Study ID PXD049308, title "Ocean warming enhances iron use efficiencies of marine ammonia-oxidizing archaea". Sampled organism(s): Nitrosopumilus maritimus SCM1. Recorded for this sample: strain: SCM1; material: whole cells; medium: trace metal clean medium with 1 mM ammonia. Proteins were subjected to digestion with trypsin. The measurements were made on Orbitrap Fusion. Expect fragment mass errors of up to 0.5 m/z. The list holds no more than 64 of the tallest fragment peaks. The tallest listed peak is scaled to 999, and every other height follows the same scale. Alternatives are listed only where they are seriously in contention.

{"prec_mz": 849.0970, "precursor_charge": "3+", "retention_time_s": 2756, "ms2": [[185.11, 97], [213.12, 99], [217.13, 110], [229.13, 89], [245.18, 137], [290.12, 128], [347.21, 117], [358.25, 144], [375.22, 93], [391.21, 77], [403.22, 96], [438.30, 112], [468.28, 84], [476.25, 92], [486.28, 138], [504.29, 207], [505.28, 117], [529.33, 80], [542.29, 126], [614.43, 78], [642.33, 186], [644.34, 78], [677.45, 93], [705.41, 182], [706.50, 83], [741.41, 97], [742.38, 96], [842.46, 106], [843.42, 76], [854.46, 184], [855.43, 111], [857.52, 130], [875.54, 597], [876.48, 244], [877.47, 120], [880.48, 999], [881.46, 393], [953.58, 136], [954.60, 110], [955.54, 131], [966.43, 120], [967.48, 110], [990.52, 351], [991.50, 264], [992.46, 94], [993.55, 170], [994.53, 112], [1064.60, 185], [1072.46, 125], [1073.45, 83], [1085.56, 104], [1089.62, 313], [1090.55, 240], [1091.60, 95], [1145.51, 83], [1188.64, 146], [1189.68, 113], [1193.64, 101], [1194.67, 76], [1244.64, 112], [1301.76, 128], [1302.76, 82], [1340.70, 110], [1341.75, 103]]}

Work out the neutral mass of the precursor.
That works out to 2544.269 Da: (m/z − 1.00728) × 3.

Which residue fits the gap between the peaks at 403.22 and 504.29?
Observed 101.07, residue mass 101.05, matched to threonine (T).

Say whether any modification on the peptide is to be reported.
No, none to report.

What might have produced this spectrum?
SSDLTPDWSGVVLVVDPTNSEISK 0.99

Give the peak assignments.
y2-NH3 at 217.13; b3 at 290.12; y3 at 347.21; a4 at 375.22; b4 at 403.22; y8++ at 438.30; y4 or a5 at 476.25; b5-H2O at 486.28; b5 at 504.29; y6 at 677.45; y8-H2O at 857.52; y8 at 875.54; y8 isotope at 876.48; y9 at 990.52; y9 isotope at 991.50; y10 at 1089.62; y10 isotope at 1090.55; b11 at 1145.51; y11 at 1188.64; y11 isotope at 1189.68; b12 at 1244.64; y12 at 1301.76; y12 isotope at 1302.76

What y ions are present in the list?
y3, y6, y8, y9, y10, y11 and y12.

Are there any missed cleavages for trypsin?
Zero.

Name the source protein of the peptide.
Transcription elongation factor Spt4 (spt4, A9A1F3), residues 24 to 47.

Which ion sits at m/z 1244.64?
The peak at m/z 1244.64 comes from b12, that is, the first 12 residues (SSDLTPDWSGVV), charge 1+.